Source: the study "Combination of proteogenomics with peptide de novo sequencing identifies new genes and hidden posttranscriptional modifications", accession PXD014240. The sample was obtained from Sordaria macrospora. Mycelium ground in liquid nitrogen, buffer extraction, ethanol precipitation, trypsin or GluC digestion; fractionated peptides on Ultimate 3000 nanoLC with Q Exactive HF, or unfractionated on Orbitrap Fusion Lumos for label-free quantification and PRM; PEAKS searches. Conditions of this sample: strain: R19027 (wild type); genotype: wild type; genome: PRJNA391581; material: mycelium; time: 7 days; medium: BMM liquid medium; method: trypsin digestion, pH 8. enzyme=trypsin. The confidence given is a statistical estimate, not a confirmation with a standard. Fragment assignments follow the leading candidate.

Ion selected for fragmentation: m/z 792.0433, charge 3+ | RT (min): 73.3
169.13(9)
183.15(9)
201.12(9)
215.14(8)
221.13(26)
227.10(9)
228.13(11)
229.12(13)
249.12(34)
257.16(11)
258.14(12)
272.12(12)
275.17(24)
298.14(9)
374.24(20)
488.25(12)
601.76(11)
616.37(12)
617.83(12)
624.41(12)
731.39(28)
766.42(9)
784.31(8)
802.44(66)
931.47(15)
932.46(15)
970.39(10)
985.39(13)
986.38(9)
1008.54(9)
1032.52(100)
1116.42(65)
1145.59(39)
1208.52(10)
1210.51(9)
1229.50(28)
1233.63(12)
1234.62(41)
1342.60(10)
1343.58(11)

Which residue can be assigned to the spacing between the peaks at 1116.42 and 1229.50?
Observed difference: 113.08. Matching residue: leucine or isoleucine (L/I). Residue mass: 113.08.

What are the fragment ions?
| m/z | ion |
|---|---|
| 275.17 | y_2 |
| 374.24 | y_3 |
| 616.37 | y_5 |
| 731.39 | y_6 |
| 802.44 | y_7 |
| 931.47 | y_8 |
| 1032.52 | y_9 |
| 1145.59 | y_10 |
| 985.39 | b_8 |
| 1116.42 | b_9 |
| 1229.50 | b_10 |
| 1342.60 | b_11 |
| 257.16 | y_2-18 |
| 258.14 | y_2-17 |
| 215.14 | internal LT |
| 228.13 | internal VQ |

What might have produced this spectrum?
  M(+15.99)SNPC(+57.02)HIEMILTEADEIVQK, 85%
  MSNPC(+57.02)H(+15.99)IEMILTEADEIVQK, 5%